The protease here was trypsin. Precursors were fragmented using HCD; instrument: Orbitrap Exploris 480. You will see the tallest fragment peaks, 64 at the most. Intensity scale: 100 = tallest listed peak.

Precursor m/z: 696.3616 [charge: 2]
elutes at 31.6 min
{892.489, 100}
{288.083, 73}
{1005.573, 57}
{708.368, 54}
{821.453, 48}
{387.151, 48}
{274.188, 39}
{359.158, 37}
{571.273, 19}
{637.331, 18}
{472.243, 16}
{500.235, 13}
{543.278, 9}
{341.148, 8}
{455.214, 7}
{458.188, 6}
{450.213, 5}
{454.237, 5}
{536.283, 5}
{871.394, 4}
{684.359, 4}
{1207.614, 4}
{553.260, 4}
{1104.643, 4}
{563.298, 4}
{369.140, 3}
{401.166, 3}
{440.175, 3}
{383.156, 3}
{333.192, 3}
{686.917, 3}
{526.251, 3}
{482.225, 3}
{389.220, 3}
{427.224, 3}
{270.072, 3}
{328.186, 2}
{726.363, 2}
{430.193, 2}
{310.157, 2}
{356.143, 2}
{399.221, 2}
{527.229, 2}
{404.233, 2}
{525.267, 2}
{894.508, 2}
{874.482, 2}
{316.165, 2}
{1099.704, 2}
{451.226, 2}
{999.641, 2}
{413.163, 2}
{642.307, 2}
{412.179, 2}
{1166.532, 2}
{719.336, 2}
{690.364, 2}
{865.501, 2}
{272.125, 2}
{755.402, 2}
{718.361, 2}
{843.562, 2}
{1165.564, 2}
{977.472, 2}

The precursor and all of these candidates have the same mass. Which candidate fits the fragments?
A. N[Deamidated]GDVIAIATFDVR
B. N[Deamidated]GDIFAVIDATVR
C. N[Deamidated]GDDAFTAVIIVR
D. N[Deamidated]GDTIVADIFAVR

A, i.e. N[Deamidated]GDVIAIATFDVR.

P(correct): 0.98
Annotated peaks: {"270.072": "b3-H2O", "272.125": "internal GDV", "274.188": "y2", "288.083": "b3", "328.186": "internal DVI", "359.158": "a4", "369.140": "b4-H2O", "387.151": "b4", "399.221": "internal DVIA", "472.243": "a5", "482.225": "b5-H2O", "500.235": "b5", "536.283": "y4", "543.278": "a6", "553.260": "b6-H2O", "571.273": "b6", "637.331": "y5", "684.359": "b7", "690.364": "y6-H2O", "708.368": "y6", "821.453": "y7", "874.482": "y8-H2O", "892.489": "y8", "1005.573": "y9", "1104.643": "y10"}